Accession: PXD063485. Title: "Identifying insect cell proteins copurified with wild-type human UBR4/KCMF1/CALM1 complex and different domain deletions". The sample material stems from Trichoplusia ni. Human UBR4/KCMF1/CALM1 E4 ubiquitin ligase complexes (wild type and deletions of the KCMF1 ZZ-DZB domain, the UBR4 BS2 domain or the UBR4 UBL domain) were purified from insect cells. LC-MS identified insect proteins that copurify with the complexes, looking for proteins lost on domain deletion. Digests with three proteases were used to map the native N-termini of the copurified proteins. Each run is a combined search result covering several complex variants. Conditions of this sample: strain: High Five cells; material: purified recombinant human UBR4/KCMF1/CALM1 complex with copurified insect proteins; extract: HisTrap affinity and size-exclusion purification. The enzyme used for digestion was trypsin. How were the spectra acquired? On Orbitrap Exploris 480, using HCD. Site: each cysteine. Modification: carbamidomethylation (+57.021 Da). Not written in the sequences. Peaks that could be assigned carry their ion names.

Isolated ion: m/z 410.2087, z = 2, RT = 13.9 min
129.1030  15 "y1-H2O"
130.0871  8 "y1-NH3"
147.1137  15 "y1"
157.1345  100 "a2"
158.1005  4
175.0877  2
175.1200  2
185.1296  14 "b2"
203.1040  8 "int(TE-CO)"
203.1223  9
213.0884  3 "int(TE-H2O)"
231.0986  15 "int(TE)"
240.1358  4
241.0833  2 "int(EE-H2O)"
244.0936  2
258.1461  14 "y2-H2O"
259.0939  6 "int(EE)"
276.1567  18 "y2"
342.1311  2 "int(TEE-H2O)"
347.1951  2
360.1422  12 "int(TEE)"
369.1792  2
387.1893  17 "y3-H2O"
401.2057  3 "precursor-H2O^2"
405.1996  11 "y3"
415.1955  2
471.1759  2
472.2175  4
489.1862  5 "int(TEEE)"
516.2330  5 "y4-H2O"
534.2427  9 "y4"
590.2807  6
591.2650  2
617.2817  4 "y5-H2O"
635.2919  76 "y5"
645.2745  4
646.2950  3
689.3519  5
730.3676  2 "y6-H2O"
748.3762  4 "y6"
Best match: AITEEEK [0.99]
Theoretical neutral mass: 818.4022 Da
Share of listed intensity explained: 87%
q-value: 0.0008
Protein match: 60S ribosomal protein L13 (LOC113497028, A0A7E5VV98)
Residues: 166-172
Taxon: Trichoplusia ni
Order taken from the database: none